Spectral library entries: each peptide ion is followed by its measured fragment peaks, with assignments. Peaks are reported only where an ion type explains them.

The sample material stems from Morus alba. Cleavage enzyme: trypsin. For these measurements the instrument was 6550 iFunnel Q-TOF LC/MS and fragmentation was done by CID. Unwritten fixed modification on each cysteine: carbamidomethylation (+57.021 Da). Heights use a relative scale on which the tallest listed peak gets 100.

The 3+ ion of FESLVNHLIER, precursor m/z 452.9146
72.079	14	immonium V
84.043	6	immonium E-H2O
86.094	15	immonium L/I
87.053	10	immonium N
110.068	4	immonium H
120.079	100	immonium F
173.128	5	int. SL-CO
201.121	5	int. SL
213.159	11	int. LV
249.121	27	a2
277.116	53	b2
346.139	4	b3-H2O
382.703	11	y6-NH3^2
391.216	6	y6^2
417.240	5	y3
440.752	12	y7^2
446.915	10	p-H2O^3
497.296	27	y8^2
530.327	14	y4
540.816	85	y9^2
558.290	6	b5-H2O
605.335	28	y10^2
667.389	8	y5
781.428	9	y6
827.405	4	b7
Estimated confidence: 99%

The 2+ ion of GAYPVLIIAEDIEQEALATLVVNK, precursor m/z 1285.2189
70.064	43	immonium P
136.074	44	immonium Y
245.074	31	int. ED
261.155	37	y2
310.211	40	int. PVL
360.222	87	y3
371.167	19	b4-H2O
423.295	24	int. PVLI
459.285	56	y4
572.374	41	y5
601.333	100	b6
673.414	34	y6
714.413	97	b7
744.463	32	y7
827.498	40	b8
898.542	42	b9
1027.571	32	b10
1057.610	26	y10
1139.655	20	y21^2
1221.184	27	y22^2
1256.687	25	y23^2
1276.202	36	p-H2O^2
1654.850	19	y15-NH3
1671.902	33	y15
Estimated confidence: 99%

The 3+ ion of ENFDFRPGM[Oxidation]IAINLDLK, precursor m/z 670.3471
70.064	22	immonium P
84.043	46	immonium E-H2O
86.095	100	immonium L/I
102.053	23	a1
104.051	36	immonium M
120.079	62	immonium F
129.100	14	y1-H2O
130.085	13	y1-NH3
147.111	40	y1
155.082	13	int. PG
226.083	53	b2-H2O
228.132	10	int. IN
244.091	49	b2
260.194	36	y2
375.225	11	y3
488.176	53	b4-H2O
489.170	10	b4-NH3
600.844	16	y11^2
602.345	40	y5
638.797	10	b11-H2O^2
639.274	10	b11-NH3^2
678.884	35	y12^2
715.434	33	y6
752.426	60	y13^2
791.350	13	b6-H2O
792.332	12	b6-NH3
809.939	71	y14^2
883.466	82	y15^2
945.416	16	b8-H2O
Estimated confidence: 99%